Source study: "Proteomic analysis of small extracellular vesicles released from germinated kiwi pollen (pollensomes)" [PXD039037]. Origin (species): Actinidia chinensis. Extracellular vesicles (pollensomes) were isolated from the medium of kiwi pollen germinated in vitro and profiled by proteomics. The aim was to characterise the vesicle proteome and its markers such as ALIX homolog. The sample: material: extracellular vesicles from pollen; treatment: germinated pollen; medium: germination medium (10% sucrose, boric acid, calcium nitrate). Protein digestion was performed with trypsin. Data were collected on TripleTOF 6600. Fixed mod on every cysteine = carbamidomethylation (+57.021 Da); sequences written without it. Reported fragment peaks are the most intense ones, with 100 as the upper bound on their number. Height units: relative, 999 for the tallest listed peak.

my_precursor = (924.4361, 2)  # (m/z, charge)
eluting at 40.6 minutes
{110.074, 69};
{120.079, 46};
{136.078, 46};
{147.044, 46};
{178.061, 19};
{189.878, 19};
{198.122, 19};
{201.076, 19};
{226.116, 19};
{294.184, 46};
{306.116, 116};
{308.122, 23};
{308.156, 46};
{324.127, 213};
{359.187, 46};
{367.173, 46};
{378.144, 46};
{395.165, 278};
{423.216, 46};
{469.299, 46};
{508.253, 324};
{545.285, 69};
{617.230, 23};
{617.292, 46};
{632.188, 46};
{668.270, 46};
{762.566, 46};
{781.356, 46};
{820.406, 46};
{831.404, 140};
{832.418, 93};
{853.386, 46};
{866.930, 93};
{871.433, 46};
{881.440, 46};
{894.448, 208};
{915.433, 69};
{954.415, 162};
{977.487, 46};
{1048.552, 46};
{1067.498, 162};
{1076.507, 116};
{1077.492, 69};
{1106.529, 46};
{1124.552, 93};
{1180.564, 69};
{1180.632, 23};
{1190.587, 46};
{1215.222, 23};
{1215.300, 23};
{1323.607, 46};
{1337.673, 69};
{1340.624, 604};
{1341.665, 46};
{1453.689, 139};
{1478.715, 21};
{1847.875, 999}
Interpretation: DAHAICILTEWDEFK
ID confidence: 0.99
Elemental formula: C83H122N20O26S | Monoisotopic mass: 1846.8560 Da | Precursor error: +0.9 ppm | Matched intensity: 57% | Protein match: UDP-glucose 6-dehydrogenase (CEY00_Acc31472, A0A2R6PBQ6) | Location: 412-426 | Protein's organism: Actinidia chinensis
Assignments: 110.074 is H immonium; 120.079 is F immonium; 294.184 is y2; 306.116 is b3-H2O; 324.127 is b3; 367.173 is a4; 395.165 is b4; 423.216 is y3; 508.253 is b5; 668.270 is b6; 781.356 is b7; 831.404 is y13^2; 853.386 is y6; 866.930 is y14^2; 894.448 is b8; 915.433 is p-H2O^2; 954.415 is y7; 977.487 is b9-H2O; 1067.498 is y8; 1106.529 is b10-H2O; 1124.552 is b10; 1323.607 is y10-NH3; 1340.624 is y10; 1453.689 is y11